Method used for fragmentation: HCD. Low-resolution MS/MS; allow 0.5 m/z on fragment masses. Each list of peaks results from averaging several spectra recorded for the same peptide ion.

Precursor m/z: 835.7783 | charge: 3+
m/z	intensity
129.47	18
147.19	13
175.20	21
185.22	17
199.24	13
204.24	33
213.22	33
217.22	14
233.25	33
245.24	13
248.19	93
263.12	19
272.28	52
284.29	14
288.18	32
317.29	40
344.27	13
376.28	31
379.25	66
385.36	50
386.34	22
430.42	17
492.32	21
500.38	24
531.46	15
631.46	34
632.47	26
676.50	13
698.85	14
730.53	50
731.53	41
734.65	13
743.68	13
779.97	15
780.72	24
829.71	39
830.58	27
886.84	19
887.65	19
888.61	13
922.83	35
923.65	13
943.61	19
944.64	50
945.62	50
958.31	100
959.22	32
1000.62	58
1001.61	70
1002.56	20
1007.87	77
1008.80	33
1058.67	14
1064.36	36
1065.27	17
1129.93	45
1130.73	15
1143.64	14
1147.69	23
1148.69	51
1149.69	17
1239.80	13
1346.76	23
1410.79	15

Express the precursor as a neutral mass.
2504.313 Da; that is (m/z − 1.00728) times 3.

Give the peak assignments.
- 147.19: y1
- 204.24: y2
- 248.19: b2
- 317.29: y3
- 379.25: b3
- 430.42: y4
- 492.32: b4
- 531.46: y5
- 698.85: y13^2
- 779.97: y14^2
- 829.71: y15^2
- 887.65: y8
- 888.61: y8 M+1
- 922.83: y17^2
- 958.31: y18^2
- 1000.62: y9
- 1007.87: y19^2
- 1064.36: y20^2
- 1129.93: y21^2
- 1239.80: y12

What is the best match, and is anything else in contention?
SC(+57.02)MLVAADVYRPAAIDQLTILGK
ID confidence: very strong, 99%

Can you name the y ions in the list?
y1, y2, y3, y4, y5, y8, y9, y12, y13, y14, y15, y17, y18, y19, y20 and y21.

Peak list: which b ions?
b2, b3 and b4.

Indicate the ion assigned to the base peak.
The ion y18^2 gives the peak at m/z 958.31; it corresponds to the last 18 residues (AADVYRPAAIDQLTILGK), charge 2+.

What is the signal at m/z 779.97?
The identity of the m/z 779.97 peak is y14^2: the last 14 residues (YRPAAIDQLTILGK), charge 2+.